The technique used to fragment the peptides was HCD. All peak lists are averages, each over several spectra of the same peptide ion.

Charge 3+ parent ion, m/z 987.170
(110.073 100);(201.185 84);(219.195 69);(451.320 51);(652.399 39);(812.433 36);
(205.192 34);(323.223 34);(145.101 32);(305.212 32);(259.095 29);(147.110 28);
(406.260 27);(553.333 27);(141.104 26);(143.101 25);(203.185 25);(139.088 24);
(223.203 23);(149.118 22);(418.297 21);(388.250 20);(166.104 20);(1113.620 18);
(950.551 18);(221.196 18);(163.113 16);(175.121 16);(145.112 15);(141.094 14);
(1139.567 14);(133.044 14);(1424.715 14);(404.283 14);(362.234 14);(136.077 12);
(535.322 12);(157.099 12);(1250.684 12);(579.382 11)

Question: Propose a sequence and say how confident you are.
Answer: [+304.2054]-TFVC[+57.0215]PTELGDVADHYEELQK[+304.2054]
Probability correct: 0.99

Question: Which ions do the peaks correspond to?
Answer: 451.32 -> y1+, 579.38 -> y2+, 950.55 -> y5+, 1113.62 -> y6+, 1250.68 -> y7+, 406.26 -> b1+, 553.33 -> b2+, 652.40 -> b3+, 812.43 -> b4+, 1139.57 -> b7+, 1424.72 -> b10+, 535.32 -> b2-H2O+, 110.07 -> immonium H, 133.04 -> immonium C(cam), 136.08 -> immonium Y, 305.21 -> cleaved tag

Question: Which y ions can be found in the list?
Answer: y1, y2, y5, y6 and y7.

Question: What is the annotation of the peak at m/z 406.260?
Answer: m/z 406.260 is assigned as b1+, that is, the first residue (T), charge 1+.

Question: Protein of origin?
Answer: Alkyl hydroperoxide reductase C (ahpC, P0AE08), residues 44 to 63.